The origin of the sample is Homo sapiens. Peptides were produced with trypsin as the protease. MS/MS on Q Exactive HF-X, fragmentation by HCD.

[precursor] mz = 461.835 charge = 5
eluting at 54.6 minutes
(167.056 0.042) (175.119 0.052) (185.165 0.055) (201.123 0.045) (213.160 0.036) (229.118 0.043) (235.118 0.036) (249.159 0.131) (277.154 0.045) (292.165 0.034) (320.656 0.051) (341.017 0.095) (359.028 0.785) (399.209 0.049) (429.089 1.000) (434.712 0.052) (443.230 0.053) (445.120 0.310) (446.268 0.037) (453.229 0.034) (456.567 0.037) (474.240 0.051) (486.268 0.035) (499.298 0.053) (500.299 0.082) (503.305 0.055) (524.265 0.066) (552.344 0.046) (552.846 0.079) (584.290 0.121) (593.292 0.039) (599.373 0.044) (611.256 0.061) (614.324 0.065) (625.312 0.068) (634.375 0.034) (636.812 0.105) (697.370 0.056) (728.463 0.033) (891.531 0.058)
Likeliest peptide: KYHIDLDPHFNDILGQHSR [highly likely, 90%]
Modifications: none | Explained intensity: 12% | Protein match: Casein kinase II subunit alpha' (CSNK2A2, P19784) | Observed mass: 2304.139 Da
Identified fragments: 175.119 y1, 399.209 y3, 584.290 y5, 697.370 y6, 474.240 y12^3+, 292.165 b2, 443.230 b7^2+, 320.656 b5-NH3^2+, 434.712 b7-NH3^2+
Looks chimeric with: RISEQFTAMFR/3 at m/z 462.57, with 453.229 y3, 486.268 b4, 524.265 y4, 614.324 b5, 625.312 y5